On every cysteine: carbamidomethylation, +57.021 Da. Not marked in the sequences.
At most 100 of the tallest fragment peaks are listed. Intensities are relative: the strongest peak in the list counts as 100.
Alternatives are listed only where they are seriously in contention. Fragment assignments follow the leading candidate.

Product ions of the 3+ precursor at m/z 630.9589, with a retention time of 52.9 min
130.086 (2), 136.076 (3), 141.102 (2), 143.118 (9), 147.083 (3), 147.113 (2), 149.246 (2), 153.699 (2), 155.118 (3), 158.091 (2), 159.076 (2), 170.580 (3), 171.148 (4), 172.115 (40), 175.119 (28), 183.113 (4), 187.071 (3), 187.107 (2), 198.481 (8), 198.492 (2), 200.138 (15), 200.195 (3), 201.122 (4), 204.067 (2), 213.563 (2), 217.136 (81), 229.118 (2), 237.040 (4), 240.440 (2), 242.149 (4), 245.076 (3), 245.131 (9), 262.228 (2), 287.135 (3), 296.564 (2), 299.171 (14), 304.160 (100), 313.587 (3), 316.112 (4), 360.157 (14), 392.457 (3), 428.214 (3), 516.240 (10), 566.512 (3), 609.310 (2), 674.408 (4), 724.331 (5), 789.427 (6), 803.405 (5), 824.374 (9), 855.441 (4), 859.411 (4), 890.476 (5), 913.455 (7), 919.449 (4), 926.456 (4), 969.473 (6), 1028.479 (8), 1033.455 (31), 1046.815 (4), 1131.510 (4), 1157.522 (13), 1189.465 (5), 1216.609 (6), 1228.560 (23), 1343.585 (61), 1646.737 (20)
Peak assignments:
y1	175.119
y2	304.160
y4	516.240
y10	1216.609
y14	1646.737
b2	245.131
b3	360.157
y1-NH3	158.091
y2-NH3	287.135
y7-NH3 2+	428.214
y8-NH3	969.473
a2	217.136
int DA-CO	159.076
int TV-H2O	183.113
int DA	187.071
int TV	201.122
int LD	229.118
int ED	245.076
int DAE	316.112
Candidates, best first:
  MLDAEDMVNTVRPDER, 90%
Molecular formula: C76H127N23O29S2; Theoretical neutral mass: 1889.8611 Da; Mass error: -3.3 ppm; Matched intensity: 46%; Backbone bonds with an ion: 6 of 15; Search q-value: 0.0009; Protein match: Putative alpha-actinin (A0A3Q0KE94); Position in protein: 226-241; Precursor neutral mass: 1889.855 Da; Residues whose order the peaks leave open: M1-L2, A4-D6, M7-R12, P13-D14

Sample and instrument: Sample: Schistosoma mansoni. The sample: material: esophageal fragment of adult worm; time: adult, 45 days after mouse infection. Protein digestion was performed with trypsin. The experiment used Q Exactive HF as its mass spectrometer.